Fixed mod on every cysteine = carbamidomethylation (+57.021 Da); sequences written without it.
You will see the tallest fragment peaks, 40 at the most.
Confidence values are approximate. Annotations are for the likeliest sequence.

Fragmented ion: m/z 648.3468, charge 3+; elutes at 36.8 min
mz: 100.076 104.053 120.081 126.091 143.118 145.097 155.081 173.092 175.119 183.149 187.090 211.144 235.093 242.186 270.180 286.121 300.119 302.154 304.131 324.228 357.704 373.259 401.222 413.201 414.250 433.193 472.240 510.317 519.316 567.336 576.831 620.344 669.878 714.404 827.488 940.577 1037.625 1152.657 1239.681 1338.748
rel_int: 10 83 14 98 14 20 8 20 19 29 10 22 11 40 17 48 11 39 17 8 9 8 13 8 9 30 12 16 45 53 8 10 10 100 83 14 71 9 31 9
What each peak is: 104.053: immonium M, 120.081: immonium F, 126.091: immonium K(ac)-NH3, 143.118: immonium K(ac), 145.097: a2, 155.081: b2-H2O, 173.092: b2, 175.119: y1, 183.149: int PI-CO, 211.144: int PI, 242.186: int K[+42.0106]V-CO, 270.180: int K[+42.0106]V, 286.121: b3-H2O, 300.119: int SDP, 302.154: int MK[+42.0106], 304.131: b3, 324.228: int PII, 357.704: y6++, 373.259: y3, 401.222: int MK[+42.0106]V, 413.201: int SDPI, 414.250: y7++, 433.193: int MMK[+42.0106], 472.240: int K[+42.0106]VSD, 510.317: y4, 519.316: y9++, 567.336: y5, 576.831: y10++, 620.344: y11++, 669.878: y12++, 714.404: y6, 827.488: y7, 940.577: y8, 1037.625: y9, 1152.657: y10, 1239.681: y11, 1338.748: y12
Rank 1: ATMMK[+42.0106]VSDPIIFGHVVR
Match confidence: secure, 99%
Other candidates: -
Modified residues: acetylation on K5
Error: +0.9 ppm
Share of listed intensity explained: 97%
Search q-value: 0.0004
From protein: Isocitrate dehydrogenase [NADP] (idh, Q9KZF3)
Position in protein: 256-272
Taxon: Streptomyces coelicolor

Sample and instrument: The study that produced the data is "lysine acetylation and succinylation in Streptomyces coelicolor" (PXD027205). Sample origin: Streptomyces coelicolor. Conditions of this sample: strain: M145; material: mycelium cells; medium: TSB with 50 mM glucose; time: log phase, 2 days. Protein cleavage by trypsin. Instrument = Q Exactive HF-X; fragmentation = HCD.